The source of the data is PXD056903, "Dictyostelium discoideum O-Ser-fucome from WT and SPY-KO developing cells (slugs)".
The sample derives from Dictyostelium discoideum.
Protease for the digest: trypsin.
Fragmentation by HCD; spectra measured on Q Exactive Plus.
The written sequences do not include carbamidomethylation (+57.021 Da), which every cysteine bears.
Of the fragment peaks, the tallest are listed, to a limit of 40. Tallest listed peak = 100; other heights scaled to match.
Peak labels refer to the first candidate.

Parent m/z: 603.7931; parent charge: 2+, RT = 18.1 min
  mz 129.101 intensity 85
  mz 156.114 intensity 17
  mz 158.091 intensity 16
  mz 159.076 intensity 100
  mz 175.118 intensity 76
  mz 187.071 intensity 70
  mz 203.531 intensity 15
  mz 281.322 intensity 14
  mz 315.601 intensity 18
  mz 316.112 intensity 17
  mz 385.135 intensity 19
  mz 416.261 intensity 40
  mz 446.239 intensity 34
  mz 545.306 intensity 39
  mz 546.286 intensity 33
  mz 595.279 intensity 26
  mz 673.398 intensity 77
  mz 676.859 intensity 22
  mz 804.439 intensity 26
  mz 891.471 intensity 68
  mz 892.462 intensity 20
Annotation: 175.12 = y1; 416.26 = y3; 545.31 = y4; 673.40 = y5; 804.44 = y6; 891.47 = y7; 446.24 = y7++; 187.07 = b2; 316.11 = b3; 158.09 = y1-NH3; 385.14 = b4-H2O; 159.08 = a2; 595.28 = p-NH3++
Interpretation: DAESMKEQIR (prob. 0.99)
Modifications: none | Mass error: +0.5 ppm | Bond coverage: 7 of 9